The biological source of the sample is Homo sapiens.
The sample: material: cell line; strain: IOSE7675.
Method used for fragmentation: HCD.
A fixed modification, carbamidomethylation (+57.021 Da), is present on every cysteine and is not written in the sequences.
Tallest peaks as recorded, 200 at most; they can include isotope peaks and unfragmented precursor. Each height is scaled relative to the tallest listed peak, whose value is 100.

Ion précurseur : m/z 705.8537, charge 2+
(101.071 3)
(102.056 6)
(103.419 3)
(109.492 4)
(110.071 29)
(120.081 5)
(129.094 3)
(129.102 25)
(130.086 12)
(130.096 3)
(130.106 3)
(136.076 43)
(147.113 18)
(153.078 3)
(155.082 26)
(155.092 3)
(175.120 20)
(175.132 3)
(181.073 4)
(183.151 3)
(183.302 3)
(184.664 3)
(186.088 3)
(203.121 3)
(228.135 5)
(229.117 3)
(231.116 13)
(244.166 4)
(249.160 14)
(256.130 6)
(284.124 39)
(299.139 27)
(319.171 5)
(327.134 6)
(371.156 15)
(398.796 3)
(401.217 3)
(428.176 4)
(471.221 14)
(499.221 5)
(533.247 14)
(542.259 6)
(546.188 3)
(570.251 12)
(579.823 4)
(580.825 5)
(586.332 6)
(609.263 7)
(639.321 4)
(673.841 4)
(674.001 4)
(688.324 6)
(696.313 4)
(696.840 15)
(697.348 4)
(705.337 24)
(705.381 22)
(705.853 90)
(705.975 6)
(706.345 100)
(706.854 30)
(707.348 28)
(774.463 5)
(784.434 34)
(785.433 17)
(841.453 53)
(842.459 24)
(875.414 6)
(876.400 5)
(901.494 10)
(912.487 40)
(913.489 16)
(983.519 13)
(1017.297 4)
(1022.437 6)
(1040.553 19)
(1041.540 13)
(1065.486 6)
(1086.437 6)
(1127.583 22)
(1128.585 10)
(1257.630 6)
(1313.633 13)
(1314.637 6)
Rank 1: PGESGAAGPTGPIGSR
Confidence in the match: near certain, 99%
PTMs: none
Chemical formula: C58H95N19O22
Monoisotopic mass: 1409.6899 Da
Backbone bonds with an ion: 11 of 15
Taxon: Homo sapiens
Observed mass: 1409.693 Da
Residues whose order the peaks leave open: P9-T10, G11-I13, G14-S15
Marked peaks: 102.056 Imm-E; 155.082 b(2); 175.120 y(1); 256.130 a(3); 284.124 b(3); 319.171 y(3); 371.156 b(4); 428.176 b(5); 471.221 a(6); 499.221 b(6); 542.259 a(7); 570.251 b(7); 586.332 y(6); 609.263 b(8)-H2O; 696.840 precursor-H2O++; 705.853 precursor++; 784.434 y(8); 785.433 y(8) iso1; 841.453 y(9); 842.459 y(9) iso1; 912.487 y(10); 913.489 y(10) iso1; 983.519 y(11); 1040.553 y(12); 1127.583 y(13); 1128.585 y(13) iso1; 1313.633 y(15); 1314.637 y(15) iso1